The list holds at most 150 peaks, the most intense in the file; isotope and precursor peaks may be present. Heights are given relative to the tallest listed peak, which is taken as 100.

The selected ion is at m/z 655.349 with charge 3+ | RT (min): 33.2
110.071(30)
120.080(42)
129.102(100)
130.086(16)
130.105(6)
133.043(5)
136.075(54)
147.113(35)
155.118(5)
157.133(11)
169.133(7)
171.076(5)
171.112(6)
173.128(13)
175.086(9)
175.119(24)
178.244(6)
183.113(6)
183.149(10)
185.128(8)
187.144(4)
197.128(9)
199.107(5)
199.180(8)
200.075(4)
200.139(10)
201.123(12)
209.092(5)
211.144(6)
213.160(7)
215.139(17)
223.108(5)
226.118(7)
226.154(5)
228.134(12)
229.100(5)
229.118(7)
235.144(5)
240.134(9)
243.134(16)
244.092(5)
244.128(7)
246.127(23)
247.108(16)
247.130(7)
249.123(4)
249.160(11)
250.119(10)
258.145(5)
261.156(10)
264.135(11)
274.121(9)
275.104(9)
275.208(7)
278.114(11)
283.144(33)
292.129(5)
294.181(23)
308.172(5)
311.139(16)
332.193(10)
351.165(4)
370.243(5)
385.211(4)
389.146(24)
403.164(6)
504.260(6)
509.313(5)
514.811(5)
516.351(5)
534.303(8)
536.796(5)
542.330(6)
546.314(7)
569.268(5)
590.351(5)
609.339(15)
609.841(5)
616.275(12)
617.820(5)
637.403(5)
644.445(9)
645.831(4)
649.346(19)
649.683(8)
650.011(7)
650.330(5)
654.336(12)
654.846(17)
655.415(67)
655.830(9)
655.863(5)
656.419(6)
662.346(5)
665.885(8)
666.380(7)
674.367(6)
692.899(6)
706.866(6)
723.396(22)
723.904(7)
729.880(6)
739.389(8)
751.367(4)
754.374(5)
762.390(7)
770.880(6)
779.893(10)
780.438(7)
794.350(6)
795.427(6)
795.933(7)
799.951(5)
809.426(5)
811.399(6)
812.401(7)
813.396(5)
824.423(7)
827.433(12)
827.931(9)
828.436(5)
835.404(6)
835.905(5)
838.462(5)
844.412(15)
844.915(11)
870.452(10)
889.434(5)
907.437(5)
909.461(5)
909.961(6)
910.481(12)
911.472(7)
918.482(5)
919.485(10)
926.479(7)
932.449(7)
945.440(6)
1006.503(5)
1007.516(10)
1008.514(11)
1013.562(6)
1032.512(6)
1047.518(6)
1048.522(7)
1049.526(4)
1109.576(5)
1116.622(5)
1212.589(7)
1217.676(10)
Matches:
1) QYNLDITDEEVKAAVKK: 99%
Modified residues: none
Intensity explained: 29%
Precursor neutral mass: 1963.025 Da
Fragment annotation:
- y1-18, 129.102
- immonium Y, 136.075
- y1, 147.113
- b3-17, 389.146
- y13^2, 723.396
- prec-18^3, 649.346
- y1-17, 130.086
- y11^2, 609.339
- b5-18, 616.275
- a2, 264.135
- y11, 1217.676
- y6, 644.445
- b2-18, 274.121
- b2-17, 275.104
- prec-18^3 iso1, 649.683
- y12^2, 665.885
- y2, 275.208
- y12^2 iso1, 666.380
- y1-18 iso1, 130.105
- b16^2 iso1, 909.961
- b8-18, 945.440
- b2, 292.129
- internal VKAA, 370.243
- b16^2, 909.461
- y5, 516.351
- y11^2 iso1, 609.841
- y10, 1116.622
- y16^2, 918.482
- b13-18^2, 751.367

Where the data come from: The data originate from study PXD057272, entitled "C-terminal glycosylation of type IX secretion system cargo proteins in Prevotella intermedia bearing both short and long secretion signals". Sampled organism(s): Prevotella intermedia ATCC 25611 = DSM 20706. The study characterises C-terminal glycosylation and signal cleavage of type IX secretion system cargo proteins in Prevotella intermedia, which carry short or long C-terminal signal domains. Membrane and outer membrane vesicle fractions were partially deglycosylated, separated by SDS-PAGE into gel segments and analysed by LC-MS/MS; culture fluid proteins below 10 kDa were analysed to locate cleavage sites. Experimental condition: strain: ATCC 25611; medium: brain-heart infusion and tryptic soy broth with hemin, vitamin K and cysteine; time: 24 h growth. Protease used: trypsin. Instrument | Orbitrap Fusion Lumos.